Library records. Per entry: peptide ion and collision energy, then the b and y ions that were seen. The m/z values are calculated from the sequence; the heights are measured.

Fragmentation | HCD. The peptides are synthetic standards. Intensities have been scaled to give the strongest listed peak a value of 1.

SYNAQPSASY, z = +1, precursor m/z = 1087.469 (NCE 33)
    819.3632 ... 0.01 b8+
    652.2937 ... 0.02 y6+
    564.2413 ... 0.05 b5+
    524.2351 ... 1.00 y5+
    436.1827 ... 0.51 b4+
    427.1823 ... 0.08 y4+
    365.1456 ... 0.48 b3+
    340.1503 ... 0.08 y3+
    269.1132 ... 0.19 y2+
    251.1026 ... 0.31 b2+
    182.0812 ... 0.09 y1+

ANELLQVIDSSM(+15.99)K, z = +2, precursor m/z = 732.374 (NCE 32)
    1278.6610 ... 0.05 y11+
    1149.6184 ... 0.13 y10+
    1036.5343 ... 0.46 y9+
    923.4503 ... 0.45 y8+
    881.5091 ... 0.01 b8+
    795.3917 ... 0.46 y7+
    768.4250 ... 0.06 b7+
    696.3232 ... 0.49 y6+
    669.3566 ... 0.05 b6+
    583.2392 ... 0.39 y5+
    541.2980 ... 0.12 b5+
    518.7708 ... 0.01 y9++
    468.2122 ... 0.34 y4+
    462.2288 ... 0.01 y8++
    428.2140 ... 0.40 b4+
    381.1802 ... 0.13 y3+
    315.1299 ... 1.00 b3+
    294.1482 ... 0.10 y2+
    186.0873 ... 0.61 b2+
    147.1128 ... 0.05 y1+

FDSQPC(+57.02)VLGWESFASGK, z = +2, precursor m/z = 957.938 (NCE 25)
    1711.7421 ... 0.01 b15+
    1652.7737 ... 0.01 y15+
    1624.7101 ... 0.01 b14+
    1565.7417 ... 0.01 y14+
    1553.6730 ... 0.01 b13+
    1437.6831 ... 1.00 y13+
    1340.6304 ... 0.06 y12+
    1319.5725 ... 0.01 b11+
    1190.5299 ... 0.02 b10+
    1180.5997 ... 0.08 y11+
    1081.5312 ... 0.31 y10+
    1004.4506 ... 0.02 b9+
    968.4472 ... 0.45 y9+
    947.4291 ... 0.08 b8+
    911.4258 ... 0.08 y8+
    884.4040 ... 0.01 y16++
    834.3451 ... 0.08 b7+
    826.8905 ... 0.03 y15++
    783.3745 ... 0.03 y14++
    735.2767 ... 0.03 b6+
    725.3464 ... 0.12 y7+
    719.3452 ... 0.61 y13++
    670.8188 ... 0.01 y12++
    596.3038 ... 0.09 y6+
    575.2460 ... 0.02 b5+
    509.2718 ... 0.03 y5+
    478.1932 ... 0.22 b4+
    362.2034 ... 0.08 y4+
    350.1347 ... 0.07 b3+
    291.1663 ... 0.09 y3+
    263.1026 ... 0.25 b2+
    204.1343 ... 0.05 y2+
    147.1128 ... 0.01 y1+

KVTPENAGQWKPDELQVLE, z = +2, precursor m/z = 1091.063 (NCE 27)
    1451.7278 ... 0.02 b13+
    1441.7322 ... 0.02 y12+
    1256.6521 ... 0.05 y10+
    1239.6481 ... 0.29 b11+
    1111.5531 ... 0.24 b10+
    1070.5729 ... 0.14 y9+
    1027.0155 ... 0.02 y18++
    1017.5364 ... 0.86 b18++
    977.4813 ... 0.15 y17++
    960.9943 ... 1.00 b17++
    942.4778 ... 0.32 y8+
    926.9574 ... 0.11 y16++
    925.4738 ... 0.18 b9+
    911.4601 ... 0.59 b16++
    847.4308 ... 0.18 b15++
    797.4152 ... 0.08 b8+
    790.8888 ... 0.04 b14++
    740.3937 ... 0.13 b7+
    730.3981 ... 0.02 y6+
    726.3675 ... 0.04 b13++
    669.3566 ... 0.07 b6+
    601.3555 ... 0.03 y5+
    555.3137 ... 0.07 b5+
    488.2715 ... 0.10 y4+
    360.2129 ... 0.04 y3+
    329.2183 ... 0.43 b3+
    261.1445 ... 0.07 y2+
    228.1707 ... 0.07 b2+
    148.0604 ... 0.03 y1+

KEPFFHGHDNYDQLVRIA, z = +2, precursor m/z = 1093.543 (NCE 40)
    1537.7506 ... 0.03 y13+
    1400.6917 ... 0.26 y12+
    1343.6703 ... 0.14 y11+
    1206.6113 ... 0.23 y10+
    1091.5844 ... 0.47 y9+
    977.5414 ... 0.10 y8+
    964.9738 ... 0.09 y16++
    916.4474 ... 0.02 y15++
    843.4148 ... 0.03 b7+
    842.9131 ... 0.04 y14++
    814.4781 ... 0.13 y7+
    786.3933 ... 0.05 b6+
    769.3790 ... 0.13 y13++
    700.8495 ... 0.03 y12++
    699.4512 ... 1.00 y6+
    672.3387 ... 0.07 y11++
    649.3344 ... 0.02 b5+
    571.3926 ... 0.09 y5+
    546.2958 ... 0.02 y9++
    502.2660 ... 0.05 b4+
    458.3085 ... 0.13 y4+
    359.2401 ... 0.20 y3+
    258.1448 ... 0.17 b2+
    203.1390 ... 0.03 y2+

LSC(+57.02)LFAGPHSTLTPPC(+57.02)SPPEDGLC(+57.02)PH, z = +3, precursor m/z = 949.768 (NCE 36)
    1385.6882 ... 0.08 b13+
    1365.5562 ... 0.08 y12+
    1284.6405 ... 0.11 b12+
    1171.5564 ... 0.08 b11+
    1108.4728 ... 0.12 y10+
    1070.5088 ... 0.06 b10+
    1021.4407 ... 0.46 y9+
    983.4767 ... 0.15 b9+
    924.3880 ... 0.27 y8+
    827.3352 ... 0.09 y7+
    749.3651 ... 0.06 b7+
    731.8081 ... 0.18 y13++
    698.2927 ... 0.14 y6+
    583.2657 ... 0.26 y5+
    511.2240 ... 0.26 y9++
    462.6976 ... 0.07 y8++
    414.1713 ... 0.21 y7++
    413.1602 ... 0.17 y3+
    361.1540 ... 0.12 b3+
    253.1295 ... 1.00 y2+
    201.1234 ... 0.07 b2+
    156.0768 ... 0.68 y1+

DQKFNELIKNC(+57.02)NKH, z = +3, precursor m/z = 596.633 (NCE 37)
    913.4672 ... 0.03 y7+
    800.3832 ... 0.08 y6+
    772.9037 ... 0.03 y12++
    762.3417 ... 0.05 b6+
    708.8563 ... 0.03 y11++
    672.2882 ... 0.08 y5+
    635.3221 ... 0.03 y10++
    519.2562 ... 0.04 b4+
    438.2165 ... 0.02 b7++
    400.6952 ... 0.01 y6++
    398.2146 ... 0.01 y3+
    336.6477 ... 0.01 y5++
    244.0928 ... 0.09 b2+
    156.0768 ... 1.00 y1+

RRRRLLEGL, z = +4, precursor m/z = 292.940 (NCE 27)
    490.8148 ... 0.05 b7++
    426.2935 ... 0.02 b6++
    346.5528 ... 1.00 b8+++
    327.5457 ... 0.51 b7+++
    313.2095 ... 0.08 b2+
    284.5315 ... 0.12 b6+++
    246.8368 ... 0.05 b5+++
    235.1589 ... 0.02 b3++
    209.1421 ... 0.06 b4+++
    189.1234 ... 0.02 y2+
    157.1084 ... 0.02 b2++
    132.1019 ... 0.09 y1+

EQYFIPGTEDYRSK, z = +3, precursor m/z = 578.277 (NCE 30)
    1165.5848 ... 0.01 y10+
    1052.5007 ... 0.30 y9+
    955.4479 ... 0.10 y8+
    898.4265 ... 0.03 y7+
    797.3788 ... 0.03 y6+
    738.3619 ... 0.03 y12++
    668.3362 ... 0.04 y5+
    656.8303 ... 0.03 y11++
    583.2960 ... 0.18 y10++
    568.2402 ... 0.01 b4+
    553.3093 ... 0.10 y4+
    526.7540 ... 1.00 y9++
    478.2276 ... 0.03 y8++
    449.7169 ... 0.02 y7++
    421.1718 ... 0.01 b3+
    277.1583 ... 0.01 y4++
    258.1085 ... 0.07 b2+
    234.1448 ... 0.01 y2+
    147.1128 ... 0.01 y1+

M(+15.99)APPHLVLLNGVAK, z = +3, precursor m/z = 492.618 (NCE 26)
    1160.7150 ... 0.01 y11+
    1159.6293 ... 0.01 b11+
    1063.6622 ... 0.01 y10+
    988.5648 ... 0.01 b9+
    926.6033 ... 0.05 y9+
    875.4808 ... 0.01 b8+
    813.5193 ... 0.17 y8+
    762.3967 ... 0.02 b7+
    714.4509 ... 0.27 y7+
    664.9061 ... 0.08 y13++
    663.3283 ... 0.01 b6+
    629.3875 ... 1.00 y12++
    601.3668 ... 0.14 y6+
    580.8611 ... 0.11 y11++
    580.3182 ... 0.02 b11++
    551.8075 ... 0.01 b10++
    550.2442 ... 0.05 b5+
    532.3348 ... 0.12 y10++
    494.7860 ... 0.01 b9++
    488.2827 ... 0.09 y5+
    463.8053 ... 0.01 y9++
    438.2440 ... 0.02 b8++
    413.1853 ... 0.01 b4+
    407.2633 ... 0.01 y8++
    381.7020 ... 0.04 b7++
    374.2398 ... 0.03 y4+
    357.7291 ... 0.01 y7++
    332.1678 ... 0.10 b6++
    317.2183 ... 0.01 y3+
    316.1326 ... 0.01 b3+
    301.1870 ... 0.01 y6++
    275.6258 ... 0.07 b5++
    219.0798 ... 0.12 b2+
    218.1499 ... 0.05 y2+
    147.1128 ... 0.03 y1+

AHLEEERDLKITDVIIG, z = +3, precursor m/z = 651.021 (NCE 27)
    1334.7063 ... 0.02 b11+
    1221.6222 ... 0.02 b10+
    1093.5272 ... 0.09 b9+
    980.4432 ... 0.02 b8+
    881.9703 ... 1.00 b15++
    871.9803 ... 0.04 y15++
    865.4163 ... 0.02 b7+
    858.5295 ... 0.02 y8+
    825.4283 ... 0.91 b14++
    775.8941 ... 0.21 b13++
    718.3806 ... 0.08 b12++
    667.8568 ... 0.14 b11++
    617.3505 ... 0.02 y6+
    611.3148 ... 0.07 b10++
    580.2725 ... 0.04 b5+
    547.2673 ... 0.02 b9++
    451.2299 ... 0.04 b4+
    322.1874 ... 0.12 b3+
    302.2074 ... 0.03 y3+
    226.1186 ... 0.01 b4++
    209.1033 ... 0.32 b2+
    189.1234 ... 0.53 y2+

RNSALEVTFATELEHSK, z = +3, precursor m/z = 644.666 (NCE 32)
    1319.6591 ... 0.01 b12+
    1261.6423 ... 0.02 y11+
    1190.6165 ... 0.02 b11+
    1162.5739 ... 0.14 y10+
    1089.5687 ... 0.04 b10+
    1061.5262 ... 0.25 y9+
    1018.5316 ... 0.08 b9+
    914.4578 ... 0.39 y8+
    893.4420 ... 0.02 b16++
    871.4632 ... 0.38 b8+
    843.4207 ... 0.50 y7+
    831.4227 ... 0.05 y15++
    770.4155 ... 0.40 b7+
    752.3881 ... 0.05 y13++
    742.3730 ... 0.19 y6+
    671.3471 ... 1.00 b6+
    631.3248 ... 0.01 y11++
    613.3304 ... 0.24 y5+
    595.8118 ... 0.02 b11++
    581.7906 ... 0.06 y10++
    545.2880 ... 0.03 b10++
    542.3045 ... 0.29 b5+
    531.2667 ... 0.07 y9++
    509.7694 ... 0.01 b9++
    500.2463 ... 0.14 y4+
    457.7325 ... 0.05 y8++
    436.2352 ... 0.24 b8++
    429.2205 ... 0.12 b4+
    422.2140 ... 0.07 y7++
    385.7114 ... 0.08 b7++
    371.2037 ... 0.25 y3+
    336.1772 ... 0.07 b6++
    271.6559 ... 0.03 b5++
    234.1448 ... 0.10 y2+
    147.1128 ... 0.15 y1+